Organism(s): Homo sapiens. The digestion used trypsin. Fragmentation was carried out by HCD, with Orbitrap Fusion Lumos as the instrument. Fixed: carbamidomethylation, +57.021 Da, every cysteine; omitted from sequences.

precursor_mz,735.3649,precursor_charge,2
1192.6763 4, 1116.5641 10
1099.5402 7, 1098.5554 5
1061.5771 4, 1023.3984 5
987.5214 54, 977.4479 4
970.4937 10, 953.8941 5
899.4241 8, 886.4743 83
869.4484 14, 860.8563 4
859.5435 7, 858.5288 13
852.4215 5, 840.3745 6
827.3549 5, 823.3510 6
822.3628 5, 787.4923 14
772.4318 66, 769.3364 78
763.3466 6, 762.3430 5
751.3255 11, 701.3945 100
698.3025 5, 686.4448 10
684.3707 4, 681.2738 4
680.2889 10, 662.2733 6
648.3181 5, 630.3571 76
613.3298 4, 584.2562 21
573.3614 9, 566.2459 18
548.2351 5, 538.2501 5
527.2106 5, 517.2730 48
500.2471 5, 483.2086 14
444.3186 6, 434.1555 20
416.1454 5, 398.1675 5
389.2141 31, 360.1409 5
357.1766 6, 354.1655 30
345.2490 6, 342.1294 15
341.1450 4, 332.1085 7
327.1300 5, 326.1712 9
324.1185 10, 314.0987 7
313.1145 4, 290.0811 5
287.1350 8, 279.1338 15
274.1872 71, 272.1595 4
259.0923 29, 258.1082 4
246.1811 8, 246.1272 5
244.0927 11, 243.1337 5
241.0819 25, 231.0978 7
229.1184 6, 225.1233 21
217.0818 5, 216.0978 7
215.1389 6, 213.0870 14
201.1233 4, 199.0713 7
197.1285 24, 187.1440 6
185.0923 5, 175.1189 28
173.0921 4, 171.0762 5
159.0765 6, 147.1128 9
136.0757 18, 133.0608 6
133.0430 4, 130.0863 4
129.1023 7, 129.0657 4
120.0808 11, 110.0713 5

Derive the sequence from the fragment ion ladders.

From precursor m/z 735.3649 and charge 2+, the neutral mass comes to 1468.715 Da.

y series, read from the C-terminus, beginning at water plus a proton (19.018):
y1 175.1189: +156.1011 = R
y2 274.1872: +99.0683 = V
y3 389.2141: +115.0269 = D
y4 517.2730: +128.0589 = Q
y5 630.3571: +113.0841 = L/I
y6 701.3945: +71.0374 = A
y7 772.4318: +71.0373 = A
y8 886.4743: +114.0425 = N
y9 987.5214: +101.0471 = T
y10 1116.5641: +129.0427 = E
Last y -> MH+ (whole peptide): 353.16 = an unassigned stretch

b ladder from the N-terminus, baseline proton = 1.007:
b2 243.1337: +242.1264 = perhaps E + L/I, or K + N (order unknown)
b3 354.1655: +111.0318 = Q(-17.03)
b4 483.2086: +129.0431 = E
b5 584.2562: +101.0476 = T
b6 698.3025: +114.0463 = N
b7 769.3364: +71.0339 = A
b8 840.3745: +71.0381 = A

Putting the steps together: <gap 242.1264>Q[Ammonia-loss]ETNAALQDVR. This is not a full sequence. Any L could be I.

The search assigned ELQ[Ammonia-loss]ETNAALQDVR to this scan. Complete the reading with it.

EL weighs 242.127, for the gap of 242.1264.
Calculated mass 1468.716 Da; observed 1468.715 Da.

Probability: 90%
Fragment annotation: y(1) at 175.1189 | int(Q[Ammonia-loss]E-CO) at 213.0870 | a(2) at 215.1389 | int(TN) at 216.0978 | b(2)-H2O at 225.1233 | int(ET) at 231.0978 | int(Q[Ammonia-loss]E) at 241.0819 | b(2) at 243.1337 | int(QD) at 244.0927 | y(2) at 274.1872 | int(TNA) at 287.1350 | int(Q[Ammonia-loss]ET-H2O) at 324.1185 | a(3) at 326.1712 | int(Q[Ammonia-loss]ET) at 342.1294 | b(3) at 354.1655 | int(LQD) at 357.1766 | y(3) at 389.2141 | b(4) at 483.2086 | y(4)-NH3 at 500.2471 | y(4) at 517.2730 | b(5)-H2O at 566.2459 | b(5) at 584.2562 | y(5)-NH3 at 613.3298 | y(5) at 630.3571 | b(6)-H2O at 680.2889 | b(6)-NH3 at 681.2738 | y(6)-NH3 at 684.3707 | b(6) at 698.3025 | y(6) at 701.3945 | b(7)-H2O at 751.3255 | b(7) at 769.3364 | y(7) at 772.4318 | b(8)-H2O at 822.3628 | b(8)-NH3 at 823.3510 | b(8) at 840.3745 | y(8)-NH3 at 869.4484 | y(8) at 886.4743 | y(9)-NH3 at 970.4937 | y(9) at 987.5214 | y(10)-H2O at 1098.5554 | y(10)-NH3 at 1099.5402 | y(10) at 1116.5641